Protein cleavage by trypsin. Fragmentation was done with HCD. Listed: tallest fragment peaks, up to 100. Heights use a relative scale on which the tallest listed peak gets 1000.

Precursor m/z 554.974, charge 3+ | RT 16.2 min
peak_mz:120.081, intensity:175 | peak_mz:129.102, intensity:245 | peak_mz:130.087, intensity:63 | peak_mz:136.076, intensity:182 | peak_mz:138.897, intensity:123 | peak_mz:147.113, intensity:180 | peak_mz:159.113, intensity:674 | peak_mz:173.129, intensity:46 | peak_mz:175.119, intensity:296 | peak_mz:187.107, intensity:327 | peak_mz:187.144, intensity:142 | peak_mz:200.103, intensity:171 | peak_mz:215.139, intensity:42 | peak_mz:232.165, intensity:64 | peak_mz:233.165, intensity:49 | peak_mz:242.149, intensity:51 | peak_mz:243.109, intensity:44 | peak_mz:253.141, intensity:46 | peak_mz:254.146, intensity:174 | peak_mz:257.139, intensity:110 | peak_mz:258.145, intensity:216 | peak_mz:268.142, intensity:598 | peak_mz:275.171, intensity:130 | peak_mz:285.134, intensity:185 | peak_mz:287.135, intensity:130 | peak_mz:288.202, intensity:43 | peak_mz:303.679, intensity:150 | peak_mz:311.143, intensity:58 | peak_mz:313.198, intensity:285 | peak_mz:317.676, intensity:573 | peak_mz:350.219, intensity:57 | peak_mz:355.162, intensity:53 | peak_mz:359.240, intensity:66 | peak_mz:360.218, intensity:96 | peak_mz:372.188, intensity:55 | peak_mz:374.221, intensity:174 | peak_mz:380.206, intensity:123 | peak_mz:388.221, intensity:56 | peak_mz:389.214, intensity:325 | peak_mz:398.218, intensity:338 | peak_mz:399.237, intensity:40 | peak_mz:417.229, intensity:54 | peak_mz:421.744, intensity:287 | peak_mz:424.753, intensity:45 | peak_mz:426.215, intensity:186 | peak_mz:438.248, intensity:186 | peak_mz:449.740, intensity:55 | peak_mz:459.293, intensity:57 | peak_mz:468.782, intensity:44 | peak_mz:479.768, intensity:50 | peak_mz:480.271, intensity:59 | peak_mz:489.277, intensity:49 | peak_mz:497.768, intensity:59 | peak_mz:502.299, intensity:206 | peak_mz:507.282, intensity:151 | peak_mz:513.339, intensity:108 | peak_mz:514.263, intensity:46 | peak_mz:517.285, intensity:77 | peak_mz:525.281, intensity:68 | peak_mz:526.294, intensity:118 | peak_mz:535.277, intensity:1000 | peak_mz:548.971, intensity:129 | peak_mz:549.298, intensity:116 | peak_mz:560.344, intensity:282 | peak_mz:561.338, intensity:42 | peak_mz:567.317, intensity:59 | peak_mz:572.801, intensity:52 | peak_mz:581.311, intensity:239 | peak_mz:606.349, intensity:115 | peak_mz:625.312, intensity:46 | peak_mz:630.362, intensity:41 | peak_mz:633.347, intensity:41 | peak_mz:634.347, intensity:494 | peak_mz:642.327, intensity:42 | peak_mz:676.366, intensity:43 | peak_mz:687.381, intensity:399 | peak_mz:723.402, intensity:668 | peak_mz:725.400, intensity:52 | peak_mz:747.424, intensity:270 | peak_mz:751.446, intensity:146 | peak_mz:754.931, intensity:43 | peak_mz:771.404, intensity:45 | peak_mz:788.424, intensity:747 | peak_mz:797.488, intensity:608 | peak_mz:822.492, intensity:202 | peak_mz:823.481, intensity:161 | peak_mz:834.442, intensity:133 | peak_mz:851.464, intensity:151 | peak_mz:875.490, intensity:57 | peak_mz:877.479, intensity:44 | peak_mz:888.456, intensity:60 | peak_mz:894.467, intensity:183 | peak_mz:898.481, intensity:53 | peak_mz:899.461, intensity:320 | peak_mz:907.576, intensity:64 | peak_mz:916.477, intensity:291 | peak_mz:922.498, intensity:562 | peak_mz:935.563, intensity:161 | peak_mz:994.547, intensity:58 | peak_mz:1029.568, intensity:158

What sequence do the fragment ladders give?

Given a precursor m/z of 554.974 and a charge of 3+, the neutral mass equals 1661.900 Da.

y ladder, read from the C-terminal end, beginning with water plus a proton (19.018):
y1 147.113: +128.095 = K
y2 275.171: +128.058 = Q
y3 389.214: +114.043 = N
y4 502.299: +113.085 = L/I
y5 630.362: +128.063 = Q
y6 687.381: +57.019 = G
y7 788.424: +101.043 = T
y8 916.477: +128.053 = Q
y9 1029.568: +113.091 = L/I
Whole peptide (MH+) minus the last y ion: 633.34 = an unread stretch

b ladder, starting at 1.007 for a proton, read from the N-terminus:
b2 285.134: +284.127 = perhaps F + H (order unknown)
b3 398.218: +113.084 = L/I
b4 535.277: +137.059 = H
b5 634.347: +99.070 = V
b6 747.424: +113.077 = L/I
b7 875.490: +128.066 = Q

These steps get as far as <284.127>LHVLQTGQLNQK, leaving the gaps open. Mass does not tell L from I, so L stands for either.

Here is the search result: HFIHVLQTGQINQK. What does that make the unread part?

284.127 = HF (calculated 284.127)
Calculated mass 1661.900 Da; observed 1661.900 Da.

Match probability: 0.99
Peaks accounted for: immonium F (120.081), y(1)-18 (129.102), y(1)-17 (130.087), y(1) (147.113), LQ internal (242.149), NQ internal (243.109), a(2) (257.139), y(2)-17 (258.145), b(4)(2+) (268.142), y(2) (275.171), b(2) (285.134), QTG internal (287.135), b(5)(2+) (317.676), IHV internal (350.219), y(3)-17 (372.188), b(6)(2+) (374.221), b(3)-18 (380.206), y(3) (389.214), b(3) (398.218), b(7)(2+) (438.248), y(8)-18(2+) (449.740), b(8)-18(2+) (479.768), b(8)-18(2+) isotope (480.271), y(4) (502.299), a(4) (507.282), b(9)(2+) (517.285), b(4) (535.277), precursor-18(3+) (548.971), precursor-17(3+) (549.298), b(10)-17(2+) (572.801), b(10)(2+) (581.311), a(5) (606.349), y(5) (630.362), y(11)(2+) (633.347), b(5) (634.347), y(6) (687.381), b(6) (747.424), y(7)-17 (771.404), y(7) (788.424), b(7) (875.490), y(8)-18 (898.481), y(8)-17 (899.461), y(8) (916.477), y(9) (1029.568)